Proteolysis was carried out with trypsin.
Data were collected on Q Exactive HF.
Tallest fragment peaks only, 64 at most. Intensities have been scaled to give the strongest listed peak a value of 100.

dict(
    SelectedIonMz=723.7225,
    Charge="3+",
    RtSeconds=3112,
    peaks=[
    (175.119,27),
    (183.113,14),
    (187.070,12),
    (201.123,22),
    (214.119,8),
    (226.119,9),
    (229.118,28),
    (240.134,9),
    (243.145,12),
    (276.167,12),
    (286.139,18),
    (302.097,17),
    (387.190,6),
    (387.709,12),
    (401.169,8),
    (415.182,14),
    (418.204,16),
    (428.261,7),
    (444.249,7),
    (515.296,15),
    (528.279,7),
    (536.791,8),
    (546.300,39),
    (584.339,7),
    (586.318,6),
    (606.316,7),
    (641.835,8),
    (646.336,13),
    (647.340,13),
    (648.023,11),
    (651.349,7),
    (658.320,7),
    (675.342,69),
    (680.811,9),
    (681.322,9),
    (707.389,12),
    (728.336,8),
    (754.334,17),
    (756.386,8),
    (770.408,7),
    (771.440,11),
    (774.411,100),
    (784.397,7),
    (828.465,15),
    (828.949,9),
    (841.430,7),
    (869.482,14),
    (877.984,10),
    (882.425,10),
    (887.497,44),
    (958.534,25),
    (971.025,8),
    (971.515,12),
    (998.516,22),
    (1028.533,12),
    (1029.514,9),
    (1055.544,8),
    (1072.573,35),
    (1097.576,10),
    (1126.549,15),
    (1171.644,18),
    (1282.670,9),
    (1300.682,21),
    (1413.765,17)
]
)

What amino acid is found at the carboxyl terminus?
Arginine (R)

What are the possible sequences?
LDGEVNKLEVNALVEKNER
P(correct): 99%

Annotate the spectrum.
y1 at 175.119, int GE at 187.070, a2 at 201.123, int VN at 214.119, b2 at 229.118, int NK at 243.145, b3 at 286.139, int DGE at 302.097, a4 at 387.190, y6++ at 387.709, int DGEV at 401.169, b4 at 415.182, y3 at 418.204, y7++ at 444.249, y9++ at 536.791, y4 at 546.300, y10++ at 586.318, b11++ at 606.316, b12++ at 641.835, y5-NH3 at 658.320, y5 at 675.342, y12++ at 707.389, b7 at 756.386, y13++ at 771.440, y6 at 774.411, y14++ at 828.465, b8 at 869.482, y15++ at 877.984, y7 at 887.497, y8 at 958.534, y17++ at 971.025, b9 at 998.516, y18++ at 1028.533, y9-NH3 at 1055.544, y9 at 1072.573, b10 at 1097.576, y10 at 1171.644, b12 at 1282.670, y11 at 1300.682, y12 at 1413.765

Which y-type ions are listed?
y1, y3, y4, y5, y6, y7, y8, y9, y10, y11, y12, y13, y14, y15, y17 and y18.